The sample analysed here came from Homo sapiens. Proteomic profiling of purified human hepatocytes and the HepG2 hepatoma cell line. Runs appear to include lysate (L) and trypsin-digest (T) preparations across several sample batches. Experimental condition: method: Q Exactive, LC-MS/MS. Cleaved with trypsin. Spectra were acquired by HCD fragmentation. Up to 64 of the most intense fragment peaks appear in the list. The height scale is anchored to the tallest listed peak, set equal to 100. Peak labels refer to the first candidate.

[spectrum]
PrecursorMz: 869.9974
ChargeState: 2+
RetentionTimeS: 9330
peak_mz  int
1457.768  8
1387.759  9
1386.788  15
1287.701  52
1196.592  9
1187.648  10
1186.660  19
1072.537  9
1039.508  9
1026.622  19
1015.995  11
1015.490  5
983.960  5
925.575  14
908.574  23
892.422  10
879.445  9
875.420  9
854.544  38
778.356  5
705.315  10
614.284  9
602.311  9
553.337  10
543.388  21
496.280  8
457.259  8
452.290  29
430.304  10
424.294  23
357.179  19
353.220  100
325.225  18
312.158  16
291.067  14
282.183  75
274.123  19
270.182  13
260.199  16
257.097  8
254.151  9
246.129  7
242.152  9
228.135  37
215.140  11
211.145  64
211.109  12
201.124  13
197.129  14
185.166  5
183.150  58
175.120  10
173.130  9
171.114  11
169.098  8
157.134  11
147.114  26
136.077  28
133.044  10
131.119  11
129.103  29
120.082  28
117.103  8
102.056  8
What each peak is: 147.11: y1 +K, 260.20: y2 +I, 430.30: y4 +AV, 543.39: y5 +I, 854.54: y8 +PVN[Deamidated], 925.58: y9 +A, 1026.62: y10 +T, 1186.66: y11 +C[Carbamidomethyl], 1287.70: y12 +T, 1386.79: y13 +V, 211.15: b2 +PL, 282.18: b3 +A, 353.22: b4 +A, 452.29: b5 +V, 553.34: b6 +T, 1196.59: b12, 129.10: y1-H2O, 183.15: a2, 325.23: a4, 424.29: a5, 169.10: internal AP, 171.11: internal AV, 173.13: internal VT-CO, 197.13: internal PV, 201.12: internal VT, 242.15: internal AAV, 312.16: internal PVN[Deamidated], 496.28: internal PVN[Deamidated]IA, 133.04: imm. C(cam)
Candidate sequences:
* PLAAVTC[Carbamidomethyl]TAPVN[Deamidated]IAVIK	confident, 99%
Modified residues: carbamidomethylation on C7 and deamidation on N12; Theoretical neutral mass: 1737.9699 Da; Error: +6.0 ppm; Explained intensity: 64%; Bonds covered: 12 of 16; Protein: Diphosphomevalonate decarboxylase (MVD, P53602); Precursor neutral mass: 1737.980 Da